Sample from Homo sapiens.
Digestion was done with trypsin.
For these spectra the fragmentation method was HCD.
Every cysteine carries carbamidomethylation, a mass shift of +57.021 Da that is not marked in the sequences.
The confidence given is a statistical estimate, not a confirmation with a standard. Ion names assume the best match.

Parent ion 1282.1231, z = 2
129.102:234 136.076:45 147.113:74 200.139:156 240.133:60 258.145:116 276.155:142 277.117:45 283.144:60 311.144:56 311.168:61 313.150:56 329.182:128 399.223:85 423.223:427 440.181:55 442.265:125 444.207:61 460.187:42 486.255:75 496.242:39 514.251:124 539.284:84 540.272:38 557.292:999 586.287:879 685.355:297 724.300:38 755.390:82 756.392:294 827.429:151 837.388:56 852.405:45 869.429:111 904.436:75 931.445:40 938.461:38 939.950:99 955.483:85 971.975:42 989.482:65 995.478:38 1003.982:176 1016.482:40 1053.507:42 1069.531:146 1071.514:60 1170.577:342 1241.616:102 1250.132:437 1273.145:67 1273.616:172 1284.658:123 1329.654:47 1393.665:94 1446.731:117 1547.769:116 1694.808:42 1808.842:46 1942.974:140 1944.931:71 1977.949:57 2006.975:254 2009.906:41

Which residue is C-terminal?
It is lysine (K).

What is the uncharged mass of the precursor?
Neutral mass: 2562.232 Da; formula: (m/z − 1.00728) × 2.

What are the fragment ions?
mz,ion
147.113,y1 +K
276.155,y2 +E
423.223,y3 +F
586.287,y4 +Y
685.355,y5 +V
756.392,y6 +A
827.429,y7 +A
955.483,y8 +Q
1069.531,y9 +N
1170.577,y10 +T
1446.731,y12 +YI
1547.769,y13 +T
1694.808,y14 +M(ox)
1808.842,y15 +N
1003.982,y17^2+ +PT
200.139,b2 +AK
329.182,b3 +E
442.265,b4 +L
557.292,b5 +D
755.390,b7 +PT
869.429,b8 +N
1393.665,b12
904.436,b16^2+
939.950,b17^2+ +A
1977.949,b18 +V
989.482,b18^2+
129.102,y1-18
258.145,y2-18
938.461,y8-17
971.975,y17-64^2+
311.168,b3-18
539.284,b5-18
852.405,b8-17
1273.616,precursor-17^2+
277.117,int FE
313.150,int PTN
440.181,int YFE
460.187,int PTNM(ox)
486.255,int KELD
724.300,int PTNM(ox)TY
136.076,imm. Y

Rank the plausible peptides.
- AKELDPTNM(ox)TYITNQAAVYFEK: secure